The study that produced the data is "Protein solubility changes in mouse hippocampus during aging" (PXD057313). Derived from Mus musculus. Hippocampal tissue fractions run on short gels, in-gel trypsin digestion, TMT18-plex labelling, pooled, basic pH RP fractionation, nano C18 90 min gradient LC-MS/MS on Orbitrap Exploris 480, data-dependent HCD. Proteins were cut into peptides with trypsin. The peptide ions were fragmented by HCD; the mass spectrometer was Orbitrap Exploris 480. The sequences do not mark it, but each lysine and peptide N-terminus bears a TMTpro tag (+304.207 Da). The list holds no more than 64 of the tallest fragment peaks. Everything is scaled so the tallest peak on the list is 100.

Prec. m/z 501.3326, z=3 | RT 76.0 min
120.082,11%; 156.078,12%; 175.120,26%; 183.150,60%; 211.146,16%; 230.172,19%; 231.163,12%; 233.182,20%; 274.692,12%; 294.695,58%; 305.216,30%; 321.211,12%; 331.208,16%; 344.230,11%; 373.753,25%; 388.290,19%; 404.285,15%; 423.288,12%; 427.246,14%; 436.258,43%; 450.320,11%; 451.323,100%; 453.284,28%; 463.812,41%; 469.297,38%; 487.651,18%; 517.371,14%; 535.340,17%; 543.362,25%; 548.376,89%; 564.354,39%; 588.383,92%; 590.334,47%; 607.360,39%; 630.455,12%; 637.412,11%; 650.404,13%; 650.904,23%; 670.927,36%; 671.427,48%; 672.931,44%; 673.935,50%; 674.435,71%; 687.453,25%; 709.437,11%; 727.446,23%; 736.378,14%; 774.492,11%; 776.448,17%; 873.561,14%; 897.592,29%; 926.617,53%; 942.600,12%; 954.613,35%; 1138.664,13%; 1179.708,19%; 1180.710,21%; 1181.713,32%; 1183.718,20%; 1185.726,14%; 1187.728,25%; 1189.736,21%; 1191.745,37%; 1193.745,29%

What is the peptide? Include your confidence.
RVPSPLPK
Match probability: 95%

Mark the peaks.
b1++ 231.163, y2++ 274.692, intact tag 305.216, y1+ 451.323, b6-NH3++ 469.297, b2-NH3+ 543.362, y2+ 548.376, b4-NH3+ 727.446, a6+ 926.617, y6+ 942.600, b6+ 954.613

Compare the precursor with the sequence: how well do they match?
m/z (calc) = 501.3285; error = +8.1 ppm.

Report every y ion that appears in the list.
y1, y2 and y6.

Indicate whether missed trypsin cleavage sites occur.
1: after R1.

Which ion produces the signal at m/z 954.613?
The peak at m/z 954.613 is assigned to b6+, which represents the first 6 residues (RVPSPL), charge 1+.